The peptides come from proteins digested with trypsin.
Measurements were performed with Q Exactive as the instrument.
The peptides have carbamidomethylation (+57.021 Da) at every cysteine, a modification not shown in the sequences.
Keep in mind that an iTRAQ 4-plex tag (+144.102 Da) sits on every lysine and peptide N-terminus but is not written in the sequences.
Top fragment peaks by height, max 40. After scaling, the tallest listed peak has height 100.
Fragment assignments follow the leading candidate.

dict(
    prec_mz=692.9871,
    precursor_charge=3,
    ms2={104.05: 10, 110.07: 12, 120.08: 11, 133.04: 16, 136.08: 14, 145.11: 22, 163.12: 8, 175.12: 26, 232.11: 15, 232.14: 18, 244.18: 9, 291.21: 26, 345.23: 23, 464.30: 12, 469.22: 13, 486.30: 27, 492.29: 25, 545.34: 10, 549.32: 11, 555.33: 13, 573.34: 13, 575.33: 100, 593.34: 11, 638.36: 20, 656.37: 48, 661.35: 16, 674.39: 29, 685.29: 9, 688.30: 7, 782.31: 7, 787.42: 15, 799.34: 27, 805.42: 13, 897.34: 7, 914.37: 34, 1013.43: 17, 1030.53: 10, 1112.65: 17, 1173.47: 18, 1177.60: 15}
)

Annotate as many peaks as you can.
104.05: M immonium, 133.04: C(cam) immonium, 136.08: Y immonium, 145.11: tag ion, 175.12: y1, 244.18: b1, 469.22: y3, 486.30: b3, 545.34: a4, 555.33: b4-H2O, 573.34: b4, 656.37: b5-H2O, 674.39: b5, 685.29: y5, 782.31: y6-NH3, 787.42: b6-H2O, 799.34: y6, 805.42: b6, 897.34: y7-NH3, 914.37: y7, 1013.43: y8, 1173.47: y9

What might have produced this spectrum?
VLESTMVCVDNSEYMR
Match confidence: 99%

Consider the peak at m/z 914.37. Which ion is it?
m/z 914.37 is due to y7, that is, the last 7 residues (DNSEYMR), charge 1+.

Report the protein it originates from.
26S proteasome non-ATPase regulatory subunit 4 (Psmd4, O35226), residues 2 to 17.

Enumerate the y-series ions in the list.
y1, y3, y5, y6, y7, y8 and y9.